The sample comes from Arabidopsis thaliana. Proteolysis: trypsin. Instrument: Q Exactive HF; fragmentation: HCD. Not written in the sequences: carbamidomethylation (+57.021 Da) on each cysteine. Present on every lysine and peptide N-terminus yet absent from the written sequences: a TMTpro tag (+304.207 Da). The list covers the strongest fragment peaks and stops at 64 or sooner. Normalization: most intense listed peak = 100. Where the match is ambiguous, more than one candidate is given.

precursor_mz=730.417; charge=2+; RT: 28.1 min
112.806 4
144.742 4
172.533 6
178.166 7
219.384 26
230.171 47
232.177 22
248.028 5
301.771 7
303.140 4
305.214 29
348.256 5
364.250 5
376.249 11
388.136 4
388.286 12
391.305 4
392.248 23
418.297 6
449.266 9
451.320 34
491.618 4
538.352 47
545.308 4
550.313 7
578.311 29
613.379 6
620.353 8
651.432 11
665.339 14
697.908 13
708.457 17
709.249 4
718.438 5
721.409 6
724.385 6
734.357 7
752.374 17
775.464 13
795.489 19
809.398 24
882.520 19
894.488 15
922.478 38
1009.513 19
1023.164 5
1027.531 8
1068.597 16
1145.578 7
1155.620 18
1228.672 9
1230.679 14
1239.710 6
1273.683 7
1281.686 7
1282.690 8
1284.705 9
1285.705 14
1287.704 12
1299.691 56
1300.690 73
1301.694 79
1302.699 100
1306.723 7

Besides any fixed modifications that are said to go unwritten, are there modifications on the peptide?
No, none to report.

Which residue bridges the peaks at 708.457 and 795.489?
The step is 87.032; serine (S) has residue mass 87.032 and matches it.

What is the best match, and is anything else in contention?
SGESSGLSK
How sure: 99%

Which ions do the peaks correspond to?
cleaved tag 305.21; a1 364.25; b1 392.25; b2 449.27; y1 451.32; y2 538.35; a3 550.31; b3 578.31; y3 651.43; b4 665.34; y4 708.46; parent-18^2 721.41; a5 724.39; b5-18 734.36; b5 752.37; y5 795.49; b6 809.40; y6 882.52; a7 894.49; b7 922.48; b8 1009.51; y8 1068.60

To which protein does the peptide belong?
CBL-interacting serine/threonine-protein kinase 26 (CIPK26, Q84VQ3), residues 431 to 439.